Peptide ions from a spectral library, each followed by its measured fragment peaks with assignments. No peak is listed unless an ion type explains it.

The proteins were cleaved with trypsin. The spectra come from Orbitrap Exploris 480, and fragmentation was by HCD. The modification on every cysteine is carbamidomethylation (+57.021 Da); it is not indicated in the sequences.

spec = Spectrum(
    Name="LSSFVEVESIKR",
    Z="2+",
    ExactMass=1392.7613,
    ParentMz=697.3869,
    mz_array=[120.08, 173.13, 175.12, 183.11, 201.12, 207.11, 219.15, 229.12, 235.11, 247.15, 270.15, 286.19, 288.16, 303.22, 304.13, 322.14, 334.18, 376.19, 407.23, 416.30, 417.22, 421.21, 430.75, 435.23, 463.22, 480.28, 503.33, 516.28, 553.82, 588.33, 597.34, 614.36, 631.85, 632.38, 640.85, 731.45, 842.48, 860.49, 959.56, 1106.63, 1193.66, 1280.69],
    intensity_array=[11, 11, 15, 7, 12, 15, 6, 4, 14, 4, 24, 3, 5, 4, 8, 9, 4, 2, 10, 3, 9, 4, 6, 4, 4, 7, 18, 2, 7, 4, 7, 2, 2, 28, 7, 40, 9, 100, 63, 19, 23, 12],
    annotation=["Imm-F", "a2", "y1", "b2-H2O", "b2", "internal-SF-CO", "internal-FV-CO", "internal-VE", "internal-SF", "internal-FV", "b3-H2O", "y2-NH3", "b3", "y2", "internal-SSF-H2O", "internal-SSF", "internal-SFV", "internal-FVE", "a4", "y3", "b4-H2O", "internal-SSFV", "y7²⁺", "b4", "internal-SFVE", "y8²⁺", "y4", "b5-H2O", "y9²⁺", "y10-H2O²⁺", "y10²⁺", "y5-H2O", "y11-H2O²⁺", "y5", "y11²⁺", "y6", "y7-H2O", "y7", "y8", "y9", "y10", "y11"]
)
Est. probability: 99%

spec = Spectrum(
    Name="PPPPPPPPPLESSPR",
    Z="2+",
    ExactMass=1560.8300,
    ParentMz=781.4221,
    mz_array=[167.12, 175.12, 195.11, 255.15, 272.17, 292.17, 361.23, 389.22, 393.21, 441.74, 446.24, 490.27, 538.79, 587.32, 631.35, 635.85, 684.37, 732.90, 785.42, 882.47, 962.50, 979.53, 1059.56, 1076.58, 1156.61, 1173.63, 1270.69, 1367.74, 1464.80],
    intensity_array=[20, 1, 51, 5, 1, 6, 2, 3, 2, 26, 6, 51, 87, 100, 1, 86, 67, 28, 6, 15, 1, 37, 2, 45, 2, 66, 38, 38, 2],
    annotation=["a2", "y1", "b2", "y2-NH3", "y2", "b3", "a4", "b4", "y7²⁺", "y8²⁺", "y4", "y9²⁺", "y10²⁺", "y11²⁺", "internal-PPPPLE", "y12²⁺", "y13²⁺", "y14²⁺", "y7", "y8", "y9-NH3", "y9", "y10-NH3", "y10", "y11-NH3", "y11", "y12", "y13", "y14"]
)
Est. probability: 99%